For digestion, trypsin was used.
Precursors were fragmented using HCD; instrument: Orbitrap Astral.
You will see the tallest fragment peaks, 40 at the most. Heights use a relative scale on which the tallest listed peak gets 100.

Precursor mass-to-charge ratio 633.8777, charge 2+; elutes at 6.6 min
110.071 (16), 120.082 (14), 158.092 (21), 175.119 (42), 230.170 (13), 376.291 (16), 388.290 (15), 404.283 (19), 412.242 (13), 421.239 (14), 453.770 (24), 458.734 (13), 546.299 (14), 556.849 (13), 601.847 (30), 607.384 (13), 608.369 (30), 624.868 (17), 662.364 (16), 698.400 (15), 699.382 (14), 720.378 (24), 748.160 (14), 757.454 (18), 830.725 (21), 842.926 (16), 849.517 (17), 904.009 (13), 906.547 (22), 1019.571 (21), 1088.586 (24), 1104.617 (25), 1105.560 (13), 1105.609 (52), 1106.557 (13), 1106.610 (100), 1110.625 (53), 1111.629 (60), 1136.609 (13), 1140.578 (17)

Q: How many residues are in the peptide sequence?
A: 9 amino acid residues.

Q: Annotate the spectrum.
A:
175.119  y1 +R
546.299  y5
404.283  b1 +[TMTpro]-V
608.369  b3 +FG
849.517  b5 +LQ
906.547  b6 +G
158.092  y1-NH3
698.400  y7-H2O
699.382  y7-NH3
376.291  a1
624.868  precursor-H2O 2+
120.082  imm F

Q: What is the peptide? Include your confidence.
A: [TMTpro]-VFGLQGVSR
Reliability: near certain